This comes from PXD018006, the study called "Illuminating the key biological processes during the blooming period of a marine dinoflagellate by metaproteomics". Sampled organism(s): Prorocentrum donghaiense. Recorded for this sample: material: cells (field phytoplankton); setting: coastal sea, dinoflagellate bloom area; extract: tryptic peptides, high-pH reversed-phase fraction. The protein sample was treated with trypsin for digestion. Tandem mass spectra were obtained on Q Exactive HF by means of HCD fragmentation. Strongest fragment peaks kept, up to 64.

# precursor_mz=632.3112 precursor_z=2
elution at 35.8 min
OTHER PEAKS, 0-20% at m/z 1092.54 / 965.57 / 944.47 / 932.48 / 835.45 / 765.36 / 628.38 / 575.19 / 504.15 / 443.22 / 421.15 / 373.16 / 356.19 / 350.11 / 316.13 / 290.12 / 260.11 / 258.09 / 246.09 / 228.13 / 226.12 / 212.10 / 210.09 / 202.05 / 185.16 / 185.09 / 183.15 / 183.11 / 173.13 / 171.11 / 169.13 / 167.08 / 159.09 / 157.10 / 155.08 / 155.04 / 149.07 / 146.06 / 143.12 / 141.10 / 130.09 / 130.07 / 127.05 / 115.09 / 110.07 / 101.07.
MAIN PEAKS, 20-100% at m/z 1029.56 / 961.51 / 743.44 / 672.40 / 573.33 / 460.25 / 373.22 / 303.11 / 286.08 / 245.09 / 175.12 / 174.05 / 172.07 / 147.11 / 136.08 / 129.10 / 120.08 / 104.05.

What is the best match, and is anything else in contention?
GNMW[Dioxidation]AVISPTR
ID confidence: highly likely
Alternative assignments: nothing close

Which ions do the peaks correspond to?
Imm-M	104.05
int(AV-CO)	143.12
b2-NH3	155.04
int(SP-CO)	157.10
Imm-W	159.09
int(SP-H2O)	167.08
int(AV)	171.11
b2	172.07
y1	175.12
int(SP)	185.09
int(NM)	246.09
b3-NH3	286.08
int(W[Dioxidation]A)	290.12
b3	303.11
int(MW[Dioxidation])	350.11
y3-NH3	356.19
y3	373.22
int(MW[Dioxidation]A)	421.15
y4-NH3	443.22
y4	460.25
b4-NH3	504.15
y5	573.33
b5-NH3	575.19
y6	672.40
y7	743.44
y8-NH3	944.47
y8	961.51
y9	1092.54

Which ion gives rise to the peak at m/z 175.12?
The peak at m/z 175.12 is the ion y1, which here means the last residue (R), charge 1+.

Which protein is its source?
Nucleotidyl transferase domain-containing protein (PCOR1329_LOCUS66667, A0ABN9WIT7, Prorocentrum cordatum), residues 297 to 307 (shared; other genes: 1).

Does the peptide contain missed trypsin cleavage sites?
No missed sites.